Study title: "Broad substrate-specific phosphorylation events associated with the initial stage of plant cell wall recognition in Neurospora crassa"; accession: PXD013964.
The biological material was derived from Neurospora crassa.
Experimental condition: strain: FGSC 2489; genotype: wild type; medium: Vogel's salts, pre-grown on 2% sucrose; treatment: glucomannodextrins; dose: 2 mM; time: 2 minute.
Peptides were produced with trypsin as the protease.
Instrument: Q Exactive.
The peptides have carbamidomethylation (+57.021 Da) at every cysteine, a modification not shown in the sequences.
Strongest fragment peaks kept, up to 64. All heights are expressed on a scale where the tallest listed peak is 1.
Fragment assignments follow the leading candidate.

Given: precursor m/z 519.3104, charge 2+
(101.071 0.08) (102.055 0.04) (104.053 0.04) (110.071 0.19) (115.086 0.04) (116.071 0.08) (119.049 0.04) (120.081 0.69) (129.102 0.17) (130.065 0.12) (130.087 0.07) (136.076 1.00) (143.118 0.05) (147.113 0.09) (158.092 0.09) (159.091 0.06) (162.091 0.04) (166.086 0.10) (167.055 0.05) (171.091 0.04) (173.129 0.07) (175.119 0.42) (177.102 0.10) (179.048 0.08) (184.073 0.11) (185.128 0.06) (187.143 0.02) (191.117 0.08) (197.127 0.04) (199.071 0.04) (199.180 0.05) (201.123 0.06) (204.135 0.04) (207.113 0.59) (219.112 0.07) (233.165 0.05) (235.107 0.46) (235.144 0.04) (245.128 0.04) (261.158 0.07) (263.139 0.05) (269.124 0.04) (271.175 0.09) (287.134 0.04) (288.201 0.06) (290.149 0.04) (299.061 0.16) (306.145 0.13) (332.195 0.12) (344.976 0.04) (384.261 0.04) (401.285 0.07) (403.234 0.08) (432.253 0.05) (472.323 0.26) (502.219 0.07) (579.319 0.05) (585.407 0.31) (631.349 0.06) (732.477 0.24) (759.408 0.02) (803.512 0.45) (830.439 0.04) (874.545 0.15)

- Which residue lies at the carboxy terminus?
  Residue: arginine (R).

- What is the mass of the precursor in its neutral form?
  In daltons, 1036.606, from (m/z − 1.00728) × 2.

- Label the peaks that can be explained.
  {"F immonium": 120.081, "Y immonium": 136.076, "y1-NH3": 158.092, "y1": 175.119, "LA internal": 185.128, "AF-CO internal": 191.117, "a2": 207.113, "AF internal": 219.112, "FL-CO internal": 233.165, "b2": 235.107, "FL internal": 261.158, "y2-NH3": 271.175, "y2": 288.201, "AAF internal": 290.149, "b3": 306.145, "AFL internal": 332.195, "y3-NH3": 384.261, "y3": 401.285, "AAFL internal": 403.234, "y4": 472.323, "y5": 585.407, "y6": 732.477, "y7": 803.512, "y8": 874.545}

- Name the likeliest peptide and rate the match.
  YAAFLAILR
Estimated probability: 0.99
Close rivals: none